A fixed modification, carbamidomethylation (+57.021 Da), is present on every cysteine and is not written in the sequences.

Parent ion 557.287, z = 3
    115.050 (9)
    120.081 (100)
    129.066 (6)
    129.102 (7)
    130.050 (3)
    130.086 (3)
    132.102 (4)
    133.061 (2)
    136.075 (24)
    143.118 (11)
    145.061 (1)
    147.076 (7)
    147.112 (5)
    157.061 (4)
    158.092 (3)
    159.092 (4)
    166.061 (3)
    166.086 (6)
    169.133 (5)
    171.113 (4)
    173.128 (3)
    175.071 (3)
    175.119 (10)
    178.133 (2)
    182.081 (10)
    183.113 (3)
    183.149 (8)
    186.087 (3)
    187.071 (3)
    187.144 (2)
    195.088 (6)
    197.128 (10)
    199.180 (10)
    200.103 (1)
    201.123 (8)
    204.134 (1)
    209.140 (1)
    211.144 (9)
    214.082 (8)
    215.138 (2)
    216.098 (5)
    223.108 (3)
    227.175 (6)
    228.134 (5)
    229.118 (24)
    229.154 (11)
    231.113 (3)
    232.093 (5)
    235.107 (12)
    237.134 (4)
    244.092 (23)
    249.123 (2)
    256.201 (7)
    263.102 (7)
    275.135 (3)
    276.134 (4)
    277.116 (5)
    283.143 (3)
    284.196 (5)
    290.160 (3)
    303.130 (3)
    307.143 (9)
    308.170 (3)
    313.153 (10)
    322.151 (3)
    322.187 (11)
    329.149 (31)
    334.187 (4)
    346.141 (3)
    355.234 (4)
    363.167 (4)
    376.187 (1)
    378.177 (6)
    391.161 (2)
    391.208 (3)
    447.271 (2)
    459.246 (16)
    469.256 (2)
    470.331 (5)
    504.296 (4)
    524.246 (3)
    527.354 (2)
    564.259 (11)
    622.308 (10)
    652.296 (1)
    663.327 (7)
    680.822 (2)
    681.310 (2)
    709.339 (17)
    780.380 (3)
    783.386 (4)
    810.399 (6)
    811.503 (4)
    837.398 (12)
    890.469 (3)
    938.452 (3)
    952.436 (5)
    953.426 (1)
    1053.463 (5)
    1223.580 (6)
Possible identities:
- LPVHGLTDGASYHFR | near certain, 99%
Mods: none
Chemical formula: C76H112N22O21
Monoisotopic mass: 1668.8372 Da
Intensity explained: 40%
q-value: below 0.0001
Protein: Myomesin 2a (myom2a, E7EYE1)
Residues: 406-420
Organism: Danio rerio
Peak annotations: 120.081 is Imm-F; 136.075 is Imm-Y; 158.092 is y1-NH3; 175.119 is y1; 183.149 is a2; 211.144 is b2; 216.098 is int. GAS; 244.092 is int. DGA; 308.170 is int. HGL; 322.187 is y2; 334.187 is int. PVH; 391.208 is int. PVHG; 447.271 is b4; 459.246 is y3; 504.296 is b5; 622.308 is y4; 680.822 is y12²⁺; 709.339 is y5; 780.380 is y6; 837.398 is y7; 890.469 is b9; 1223.580 is y11

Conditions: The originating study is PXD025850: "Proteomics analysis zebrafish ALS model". The sample analysed here came from Danio rerio. Experimental condition: material: whole larvae; time: 6 days post fertilization. Enzyme used for proteolysis: trypsin. MS instrument: Q Exactive.